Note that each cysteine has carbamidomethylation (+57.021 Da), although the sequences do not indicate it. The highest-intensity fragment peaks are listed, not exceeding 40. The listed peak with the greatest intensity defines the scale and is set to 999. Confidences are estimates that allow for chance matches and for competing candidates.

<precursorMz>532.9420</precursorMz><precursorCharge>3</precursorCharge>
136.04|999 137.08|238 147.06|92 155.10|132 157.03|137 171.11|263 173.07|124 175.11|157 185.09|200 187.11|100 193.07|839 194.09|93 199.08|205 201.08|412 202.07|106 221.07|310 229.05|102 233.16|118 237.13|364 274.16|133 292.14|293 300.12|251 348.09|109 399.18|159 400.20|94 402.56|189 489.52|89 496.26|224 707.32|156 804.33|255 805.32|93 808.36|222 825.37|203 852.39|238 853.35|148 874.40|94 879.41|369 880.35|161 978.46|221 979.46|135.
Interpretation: GYAEVVVASENSVHK(+8.01) (0.99)
Formula: C63[13C]6H109N17[15N]2O24; Protein: Cleavage and polyadenylation specificity factor subunit 7 (CPSF7, Q8N684); Location: 126-140; Order taken from the database: G1-Y2, A3-V6, S9-H14
Peak assignments: 136.04 is imm(Y); 155.10 is y1; 193.07 is a2; 221.07 is b2; 274.16 is y2-H2O or b3-H2O; 292.14 is y2 or b3; 808.36 is y7; 879.41 is y8; 880.35 is y8+i; 978.46 is y9; 979.46 is y9+i

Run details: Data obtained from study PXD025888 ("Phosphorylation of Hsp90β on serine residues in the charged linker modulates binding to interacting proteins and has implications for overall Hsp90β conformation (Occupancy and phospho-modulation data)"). Derived from Homo sapiens. Acquisition was done on Orbitrap Fusion. Fragment masses are of low resolution, good to about 0.5 m/z.